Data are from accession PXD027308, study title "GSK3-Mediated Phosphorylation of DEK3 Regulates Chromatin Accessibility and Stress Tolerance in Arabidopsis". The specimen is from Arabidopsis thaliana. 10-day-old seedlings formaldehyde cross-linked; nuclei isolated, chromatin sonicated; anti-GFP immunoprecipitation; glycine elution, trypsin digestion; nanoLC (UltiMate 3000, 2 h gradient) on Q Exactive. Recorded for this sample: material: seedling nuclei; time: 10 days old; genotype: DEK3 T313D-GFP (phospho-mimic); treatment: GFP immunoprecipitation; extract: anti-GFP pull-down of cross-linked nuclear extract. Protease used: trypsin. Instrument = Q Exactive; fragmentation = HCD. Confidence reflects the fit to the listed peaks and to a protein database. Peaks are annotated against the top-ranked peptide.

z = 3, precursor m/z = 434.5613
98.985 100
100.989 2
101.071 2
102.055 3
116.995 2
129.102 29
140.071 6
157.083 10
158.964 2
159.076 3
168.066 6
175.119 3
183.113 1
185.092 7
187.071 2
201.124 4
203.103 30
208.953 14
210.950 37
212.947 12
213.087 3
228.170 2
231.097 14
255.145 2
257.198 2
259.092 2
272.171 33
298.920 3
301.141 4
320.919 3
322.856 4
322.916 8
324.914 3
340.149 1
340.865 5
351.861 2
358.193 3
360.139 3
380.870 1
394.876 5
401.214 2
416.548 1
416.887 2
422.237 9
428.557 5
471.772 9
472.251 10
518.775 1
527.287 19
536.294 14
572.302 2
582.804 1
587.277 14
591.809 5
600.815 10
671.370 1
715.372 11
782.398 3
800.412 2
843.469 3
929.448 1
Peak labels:
- y1 +R, 175.119
- y2 +P, 272.171
- y3 +E, 401.214
- y4 +A, 472.251
- y5 +D, 587.277
- y6 +K, 715.372
- y6^2, 358.193
- y7 +K, 843.469
- y7^2, 422.237
- y8^2 +V, 471.772
- y9^2 +E, 536.294
- y10^2 +E, 600.815
- b2 +TE, 231.097
- b3 +E, 360.139
- y2-NH3, 255.145
- y9-H2O^2, 527.287
- y10-H2O^2, 591.809
- b2-H2O, 213.087
- a2, 203.103
- precursor-H2O^3, 428.557
- DA-CO internal, 159.076
- DA internal, 187.071
- VK internal, 228.170
- KK internal, 257.198
- EE internal, 259.092
- Imm-E, 102.055
Putative peptide: TEEVKKDAEPR [0.99]
PTMs: none
Formula: C54H92N16O21
Mass error: -0.2 ppm
Explained intensity: 43%
Cleavages seen: 10 of 10
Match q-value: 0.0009
Precursor neutral mass: 1300.662 Da